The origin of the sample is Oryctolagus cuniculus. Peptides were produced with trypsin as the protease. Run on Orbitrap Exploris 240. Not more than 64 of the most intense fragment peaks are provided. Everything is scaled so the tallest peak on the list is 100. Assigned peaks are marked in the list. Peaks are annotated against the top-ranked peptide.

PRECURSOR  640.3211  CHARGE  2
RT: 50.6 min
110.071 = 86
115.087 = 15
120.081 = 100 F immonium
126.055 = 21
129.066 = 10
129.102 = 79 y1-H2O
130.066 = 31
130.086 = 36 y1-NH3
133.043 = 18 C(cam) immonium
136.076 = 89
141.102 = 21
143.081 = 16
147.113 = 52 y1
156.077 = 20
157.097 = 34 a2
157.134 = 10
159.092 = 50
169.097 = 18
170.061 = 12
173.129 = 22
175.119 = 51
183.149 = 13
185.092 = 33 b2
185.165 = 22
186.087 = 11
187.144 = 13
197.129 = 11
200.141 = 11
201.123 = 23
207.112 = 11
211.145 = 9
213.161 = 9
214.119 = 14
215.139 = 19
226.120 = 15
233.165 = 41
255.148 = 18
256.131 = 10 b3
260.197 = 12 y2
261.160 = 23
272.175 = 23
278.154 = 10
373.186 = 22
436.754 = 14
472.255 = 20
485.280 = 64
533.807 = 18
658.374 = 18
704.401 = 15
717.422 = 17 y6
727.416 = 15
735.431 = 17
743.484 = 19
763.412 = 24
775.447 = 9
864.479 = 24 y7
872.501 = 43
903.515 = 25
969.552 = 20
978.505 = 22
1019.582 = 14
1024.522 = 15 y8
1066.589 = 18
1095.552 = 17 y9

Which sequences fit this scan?
SPAC(+57.02)FSLQELK 0.99

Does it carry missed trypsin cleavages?
No, none.

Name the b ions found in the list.
b2 and b3.